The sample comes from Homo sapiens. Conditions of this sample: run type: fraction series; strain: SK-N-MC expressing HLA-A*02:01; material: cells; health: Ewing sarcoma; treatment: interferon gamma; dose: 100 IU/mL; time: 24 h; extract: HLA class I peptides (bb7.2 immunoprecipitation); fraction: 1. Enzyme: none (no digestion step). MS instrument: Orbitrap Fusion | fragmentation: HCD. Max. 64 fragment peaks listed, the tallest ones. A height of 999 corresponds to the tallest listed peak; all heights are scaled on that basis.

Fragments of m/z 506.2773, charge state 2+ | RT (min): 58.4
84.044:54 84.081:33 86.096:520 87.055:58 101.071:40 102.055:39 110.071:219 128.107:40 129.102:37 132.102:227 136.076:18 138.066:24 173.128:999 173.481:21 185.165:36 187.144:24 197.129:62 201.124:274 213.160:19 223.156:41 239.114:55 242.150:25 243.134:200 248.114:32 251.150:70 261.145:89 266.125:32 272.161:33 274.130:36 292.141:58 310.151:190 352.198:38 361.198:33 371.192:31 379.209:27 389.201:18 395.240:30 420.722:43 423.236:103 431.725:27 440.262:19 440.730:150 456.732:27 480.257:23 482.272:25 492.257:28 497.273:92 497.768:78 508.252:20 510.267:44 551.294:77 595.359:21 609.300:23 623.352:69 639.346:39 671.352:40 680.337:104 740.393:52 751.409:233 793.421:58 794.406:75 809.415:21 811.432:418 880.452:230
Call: SLATHLQEL
P(correct): 0.99
Not ruled out: none
Modified residues: none
Calculated monoisotopic mass: 1010.5397 Da
Precursor error: +0.4 ppm
Share of listed intensity explained: 85%
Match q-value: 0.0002
Order taken from the database: S1-L2
Fragment ions: y1 +L (132.102), y2 +E (261.145), y3 +Q (389.201), y5 +HL (639.346), y6 +T (740.393), y7 +A (811.432), b2 +SL (201.124), b3 +A (272.161), b5 +TH (510.267), b6 +L (623.352), b7 +Q (751.409), b8 +E (880.452), b8²⁺ (440.730), y2-H2O (243.134), y3-H2O (371.192), y7-H2O (793.421), y7-NH3 (794.406), b5-H2O (492.257), b8-H2O²⁺ (431.725), a2 (173.128), a5 (482.272), a6 (595.359), parent-H2O²⁺ (497.273), parent-NH3²⁺ (497.768), int(HL-CO) (223.156), int(TH) (239.114), int(LQ) (242.150), int(HL) (251.150), int(ATH-H2O) (292.141), int(ATH) (310.151), int(THL) (352.198), int(HLQ) (379.209), int(LATH) (423.236), int(THLQ) (480.257), int(HLQE) (508.252), imm E-H2O (84.044), imm L/I (86.096), imm Q (101.071), imm E (102.055), imm H (110.071)